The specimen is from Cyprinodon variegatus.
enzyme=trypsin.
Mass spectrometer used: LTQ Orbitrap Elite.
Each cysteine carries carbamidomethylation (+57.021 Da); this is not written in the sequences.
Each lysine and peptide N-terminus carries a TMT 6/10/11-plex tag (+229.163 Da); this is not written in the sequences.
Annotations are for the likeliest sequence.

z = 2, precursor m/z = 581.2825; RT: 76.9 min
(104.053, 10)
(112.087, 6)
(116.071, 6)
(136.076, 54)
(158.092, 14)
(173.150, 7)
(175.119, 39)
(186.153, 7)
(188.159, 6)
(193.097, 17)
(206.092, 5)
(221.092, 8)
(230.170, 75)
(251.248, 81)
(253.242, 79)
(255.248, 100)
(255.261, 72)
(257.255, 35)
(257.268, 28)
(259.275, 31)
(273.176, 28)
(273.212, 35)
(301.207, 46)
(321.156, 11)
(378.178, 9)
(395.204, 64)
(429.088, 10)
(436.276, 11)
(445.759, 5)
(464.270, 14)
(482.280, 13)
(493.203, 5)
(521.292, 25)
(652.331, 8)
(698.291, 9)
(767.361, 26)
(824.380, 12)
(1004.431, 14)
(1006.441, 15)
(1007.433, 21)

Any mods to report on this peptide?
No, none to report.

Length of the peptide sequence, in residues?
It has 8 residues.

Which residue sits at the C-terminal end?
That is arginine (R).

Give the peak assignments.
y1+ at 175.119, y3+ at 395.204, y6+ at 698.291, b1+ at 301.207, b2+ at 464.270, b3+ at 521.292, b4+ at 652.331, b5+ at 767.361, b6+ at 824.380, y1-NH3+ at 158.092, y2-NH3+ at 321.156, y3-NH3+ at 378.178, y4-NH3+ at 493.203, a1+ at 273.212, a2+ at 436.276, M immonium at 104.053, R-NH3 immonium at 112.087, Y immonium at 136.076, intact tag at 230.170

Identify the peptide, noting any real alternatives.
AYGMDGYR
Certainty: very strong, 99%

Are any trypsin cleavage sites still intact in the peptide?
None.

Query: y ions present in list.
y1, y3 and y6.